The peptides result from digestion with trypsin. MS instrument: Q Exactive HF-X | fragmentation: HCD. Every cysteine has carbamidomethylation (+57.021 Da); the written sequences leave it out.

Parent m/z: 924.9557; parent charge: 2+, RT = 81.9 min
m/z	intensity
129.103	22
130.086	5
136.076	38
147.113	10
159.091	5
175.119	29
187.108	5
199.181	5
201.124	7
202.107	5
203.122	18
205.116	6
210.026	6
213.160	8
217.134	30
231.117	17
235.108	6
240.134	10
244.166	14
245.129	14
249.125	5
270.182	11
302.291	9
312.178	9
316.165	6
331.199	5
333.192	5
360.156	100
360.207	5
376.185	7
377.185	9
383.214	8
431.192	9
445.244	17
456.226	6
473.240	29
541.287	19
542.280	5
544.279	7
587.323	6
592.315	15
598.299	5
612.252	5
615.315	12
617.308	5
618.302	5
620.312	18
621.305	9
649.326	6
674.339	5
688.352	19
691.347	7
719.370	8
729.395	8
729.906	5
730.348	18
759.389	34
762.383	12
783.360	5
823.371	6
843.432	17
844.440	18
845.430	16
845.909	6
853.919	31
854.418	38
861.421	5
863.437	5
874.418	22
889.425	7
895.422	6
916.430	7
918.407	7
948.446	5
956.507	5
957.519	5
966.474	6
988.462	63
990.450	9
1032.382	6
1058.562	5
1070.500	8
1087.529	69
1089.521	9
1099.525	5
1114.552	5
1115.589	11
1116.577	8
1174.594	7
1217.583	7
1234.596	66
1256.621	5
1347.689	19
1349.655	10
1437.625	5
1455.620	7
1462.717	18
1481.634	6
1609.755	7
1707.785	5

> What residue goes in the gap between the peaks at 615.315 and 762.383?
The distance between the peaks is 147.068, which fits the residue mass of phenylalanine (F), 147.068.

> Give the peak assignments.
175.119: y1+ +R | 312.178: y2+ +H | 383.214: y3+ +A | 541.287: y5+ +GT | 688.352: y6+ +F | 759.389: y7+ +A | 874.418: y8+ +D | 988.462: y9+ +N | 1087.529: y10+ +V | 1234.596: y11+ +F | 1347.689: y12+ +L | 674.339: y12++ | 1462.717: y13+ +D | 853.919: y15++ +PF | 240.134: b3+ +AAP | 615.315: b6+ +FDL | 762.383: b7+ +F | 1070.500: y10-NH3+ | 1217.583: y11-NH3+ | 843.432: b8-H2O+ | 587.323: a6+ | 316.165: APF internal | 360.156: PFD internal | 376.185: FDL internal | 377.185: AFGT internal | 431.192: APFD internal | 473.240: PFDL internal | 620.312: PFDLF internal | 844.440: b8-H2O+ isotope | 854.418: y15++ isotope

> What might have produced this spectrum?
{"AAPFDLFVNDAFGTAHR": "firm, 99%"}

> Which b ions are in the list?
b3, b6 and b7.

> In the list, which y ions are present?
y1, y2, y3, y5, y6, y7, y8, y9, y10, y11, y12, y13 and y15.

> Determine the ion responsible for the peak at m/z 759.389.
Ion y7+ is the peak at m/z 759.389: the last 7 residues (AFGTAHR), charge 1+.